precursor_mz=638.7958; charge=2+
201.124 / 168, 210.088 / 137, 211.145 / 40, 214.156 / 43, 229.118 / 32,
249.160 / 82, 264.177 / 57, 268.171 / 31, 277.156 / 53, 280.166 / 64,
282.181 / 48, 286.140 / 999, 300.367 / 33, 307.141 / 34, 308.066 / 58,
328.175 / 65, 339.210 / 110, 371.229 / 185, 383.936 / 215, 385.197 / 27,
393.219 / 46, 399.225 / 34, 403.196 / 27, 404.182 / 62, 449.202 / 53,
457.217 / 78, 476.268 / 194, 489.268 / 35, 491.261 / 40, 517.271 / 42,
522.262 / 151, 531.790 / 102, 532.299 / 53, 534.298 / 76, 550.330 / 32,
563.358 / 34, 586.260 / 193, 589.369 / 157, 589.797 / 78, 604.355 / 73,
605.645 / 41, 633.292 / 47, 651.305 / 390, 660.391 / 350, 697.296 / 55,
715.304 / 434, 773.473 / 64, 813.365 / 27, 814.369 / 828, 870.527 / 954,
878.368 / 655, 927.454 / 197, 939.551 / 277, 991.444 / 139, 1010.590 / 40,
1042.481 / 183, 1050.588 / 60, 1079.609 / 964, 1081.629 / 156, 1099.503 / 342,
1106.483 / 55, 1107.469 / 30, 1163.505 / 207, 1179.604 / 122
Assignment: LGDLYEEEM(ox)R(+6)
Confidence: 99%
Matched intensity: 50% | Bonds covered: 8 of 9 | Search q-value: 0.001 | Protein: Vimentin (VIM, P08670) | Taxon: Homo sapiens | Measured neutral mass: 1275.577 Da | Stretches of unproven order: M9-R10
Assigned peaks: y2-CH4SO 264.177 | b3 286.140 | y2 328.175 | a4 371.229 | y3-CH4SO 393.219 | b4 399.225 | int GDLY 449.202 | y3 457.217 | y4-CH4SO 522.262 | y4 586.260 | y5-CH4SO 651.305 | y5-H2O 697.296 | y5 715.304 | y6-CH4SO 814.369 | y6 878.368 | y7-CH4SO 927.454 | y7 991.444 | y8-CH4SO 1042.481 | y9-CH4SO 1099.503 | y8 1106.483 | y9 1163.505

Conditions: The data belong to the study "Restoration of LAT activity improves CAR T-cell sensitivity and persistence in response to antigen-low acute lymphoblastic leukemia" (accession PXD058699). The sample was sourced from Homo sapiens. The protease here was trypsin. The data come from Q Exactive HF-X. Charge deconvolution was applied to those fragments whose charge was readable.